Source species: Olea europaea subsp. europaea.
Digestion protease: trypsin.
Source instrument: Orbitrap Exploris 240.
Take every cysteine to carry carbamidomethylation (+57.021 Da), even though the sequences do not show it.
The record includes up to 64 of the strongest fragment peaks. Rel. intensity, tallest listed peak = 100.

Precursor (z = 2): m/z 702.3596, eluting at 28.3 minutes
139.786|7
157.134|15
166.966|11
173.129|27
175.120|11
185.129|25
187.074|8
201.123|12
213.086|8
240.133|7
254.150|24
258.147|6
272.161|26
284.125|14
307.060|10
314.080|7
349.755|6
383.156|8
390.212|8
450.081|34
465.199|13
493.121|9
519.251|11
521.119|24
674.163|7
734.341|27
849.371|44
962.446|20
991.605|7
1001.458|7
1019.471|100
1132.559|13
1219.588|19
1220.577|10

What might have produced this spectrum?
LASIGLDNTETNR - 99%

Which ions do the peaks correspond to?
a2+ 157.134 | internal SI-CO 173.129 | y1+ 175.120 | b2+ 185.129 | internal SI 201.123 | b3-H2O+ 254.150 | b3+ 272.161 | y3+ 390.212 | y4+ 519.251 | y6+ 734.341 | y7+ 849.371 | y8+ 962.446 | y9-H2O+ 1001.458 | y9+ 1019.471 | y10+ 1132.559 | y11+ 1219.588

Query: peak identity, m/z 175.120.
Ion: y1+. m/z: 175.120. Corresponds to the last residue (R), charge 1+.

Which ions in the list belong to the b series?
b2 and b3.

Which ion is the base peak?
What appears at m/z 1019.471 is y9+, namely the last 9 residues (GLDNTETNR), charge 1+.